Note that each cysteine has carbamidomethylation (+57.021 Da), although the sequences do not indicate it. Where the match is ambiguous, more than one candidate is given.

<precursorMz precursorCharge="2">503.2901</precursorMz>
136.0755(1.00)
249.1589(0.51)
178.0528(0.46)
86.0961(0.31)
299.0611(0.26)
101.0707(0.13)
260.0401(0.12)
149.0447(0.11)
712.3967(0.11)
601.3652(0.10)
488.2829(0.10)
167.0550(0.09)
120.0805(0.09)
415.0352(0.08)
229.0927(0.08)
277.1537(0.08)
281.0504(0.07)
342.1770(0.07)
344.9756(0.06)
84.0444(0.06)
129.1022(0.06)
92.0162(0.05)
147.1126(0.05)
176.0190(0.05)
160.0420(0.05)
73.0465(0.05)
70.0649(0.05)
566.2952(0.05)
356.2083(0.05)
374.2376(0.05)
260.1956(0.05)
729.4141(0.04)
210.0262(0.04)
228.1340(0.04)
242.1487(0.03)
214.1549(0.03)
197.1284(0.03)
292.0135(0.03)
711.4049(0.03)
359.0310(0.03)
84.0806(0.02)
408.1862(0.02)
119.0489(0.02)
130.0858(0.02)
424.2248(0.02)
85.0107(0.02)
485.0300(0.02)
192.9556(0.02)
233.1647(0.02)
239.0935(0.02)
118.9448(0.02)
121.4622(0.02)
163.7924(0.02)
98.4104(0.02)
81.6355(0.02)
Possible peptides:
* YLQINNLK [fairly high]
Modified residues: none
Chemical formula: C46H76N12O13
Calculated mass: 1004.5655 Da
Mass error: +0.2 ppm
Bond coverage: 6 of 7
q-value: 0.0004
Observed mass: 1004.566 Da
Stretches of unproven order: Y1-L2
Assigned peaks:
ion	m/z
imm. Q-NH3	84.0444
imm. K-NH3	84.0806
imm. L/I	86.0961
imm. Q	101.0707
y1-H2O	129.1022
y1-NH3	130.0858
imm. Y	136.0755
y1	147.1126
internal-LQ-CO	214.1549
internal-IN	228.1340
internal-NN	229.0927
internal-LQ	242.1487
a2	249.1589
y2	260.1956
b2	277.1537
internal-INN	342.1770
y3	374.2376
y4	488.2829
y5	601.3652
y6-NH3	712.3967
y6	729.4141

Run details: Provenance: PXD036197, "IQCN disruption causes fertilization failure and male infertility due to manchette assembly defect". This one is from Mus musculus. Sample details: strain: C57BL/6J; material: testis; time: 8 weeks of age; extract: calmodulin immunoprecipitation eluate. Digestion protease: trypsin. Spectra from Q Exactive HF. Note that fragments of known charge are reported as if singly charged.